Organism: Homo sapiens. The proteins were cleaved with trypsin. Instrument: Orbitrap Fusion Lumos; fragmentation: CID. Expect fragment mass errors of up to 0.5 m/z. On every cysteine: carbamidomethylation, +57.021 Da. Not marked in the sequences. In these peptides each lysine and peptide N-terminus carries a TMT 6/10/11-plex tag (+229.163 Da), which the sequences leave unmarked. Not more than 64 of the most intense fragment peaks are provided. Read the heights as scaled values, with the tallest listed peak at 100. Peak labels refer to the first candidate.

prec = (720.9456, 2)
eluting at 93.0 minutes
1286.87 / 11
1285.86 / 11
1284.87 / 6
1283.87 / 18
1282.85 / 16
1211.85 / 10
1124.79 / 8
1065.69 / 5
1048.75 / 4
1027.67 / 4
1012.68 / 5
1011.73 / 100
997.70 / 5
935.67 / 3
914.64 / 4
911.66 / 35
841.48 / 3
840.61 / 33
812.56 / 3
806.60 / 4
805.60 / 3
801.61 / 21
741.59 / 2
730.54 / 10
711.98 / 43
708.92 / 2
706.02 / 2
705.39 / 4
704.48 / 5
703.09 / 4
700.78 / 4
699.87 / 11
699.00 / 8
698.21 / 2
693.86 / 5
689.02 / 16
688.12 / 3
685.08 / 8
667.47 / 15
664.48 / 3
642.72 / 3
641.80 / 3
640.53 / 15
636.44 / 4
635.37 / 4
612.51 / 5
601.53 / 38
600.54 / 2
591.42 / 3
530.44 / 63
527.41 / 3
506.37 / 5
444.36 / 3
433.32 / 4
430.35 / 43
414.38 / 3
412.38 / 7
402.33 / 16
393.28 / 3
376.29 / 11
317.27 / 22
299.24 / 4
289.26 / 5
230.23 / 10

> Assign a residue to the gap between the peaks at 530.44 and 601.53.
The peaks are 71.09 apart, matching alanine (A) with residue mass 71.04.

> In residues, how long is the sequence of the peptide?
Length: 10 residues.

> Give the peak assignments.
289.26 a1, 317.27 b1, 376.29 y1, 402.33 a2, 412.38 b2-H2O, 430.35 b2, 433.32 y2, 506.37 y8^2+, 527.41 b3, 530.44 y3, 601.53 y4, 612.51 a4, 640.53 b4, 711.98 parent-H2O^2+, 730.54 y5, 801.61 y6, 812.56 a6, 840.61 b6, 841.48 b6 isotope, 911.66 b7, 914.64 y7, 1011.73 y8, 1012.68 y8 isotope, 1065.69 b9, 1124.79 y9

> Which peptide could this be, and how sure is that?
SLPIAEAPGK (99%)

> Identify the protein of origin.
Protein transport protein Sec24C (SEC24C, P53992), residues 645 to 654.

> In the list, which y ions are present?
y1, y2, y3, y4, y5, y6, y7, y8 and y9.

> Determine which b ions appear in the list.
b1, b2, b3, b4, b6, b7 and b9.

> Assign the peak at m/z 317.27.
The peak at m/z 317.27 is the ion b1, which here means the first residue (S), charge 1+.